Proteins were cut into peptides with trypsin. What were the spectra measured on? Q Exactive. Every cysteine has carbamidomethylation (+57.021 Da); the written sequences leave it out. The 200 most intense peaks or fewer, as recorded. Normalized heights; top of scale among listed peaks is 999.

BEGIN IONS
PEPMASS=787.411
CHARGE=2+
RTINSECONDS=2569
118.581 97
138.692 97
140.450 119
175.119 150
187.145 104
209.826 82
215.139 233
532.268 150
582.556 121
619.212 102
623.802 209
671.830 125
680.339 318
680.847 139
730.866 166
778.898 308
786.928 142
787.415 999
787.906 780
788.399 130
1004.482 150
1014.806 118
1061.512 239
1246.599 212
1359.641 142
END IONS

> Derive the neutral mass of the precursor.
1572.807 Da, where the mass equals 2 times (m/z − 1.00728).

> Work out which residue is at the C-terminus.
R = arginine.

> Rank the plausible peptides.
ITIGQGNTEKGHYR
Confidence: 0.99

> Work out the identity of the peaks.
175.119 is y1; 187.145 is a2; 215.139 is b2; 532.268 is y4; 623.802 is y11^2+; 671.830 is y12-NH3^2+; 680.339 is y12^2+; 680.847 is y12^2+ iso1; 730.866 is y13^2+; 778.898 is prec-NH3^2+; 1004.482 is y8; 1061.512 is y9; 1246.599 is y11

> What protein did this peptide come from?
Monofunctional C1-tetrahydrofolate synthase, mitochondrial (MTHFD1L, Q6UB35, Homo sapiens), residues 587 to 600.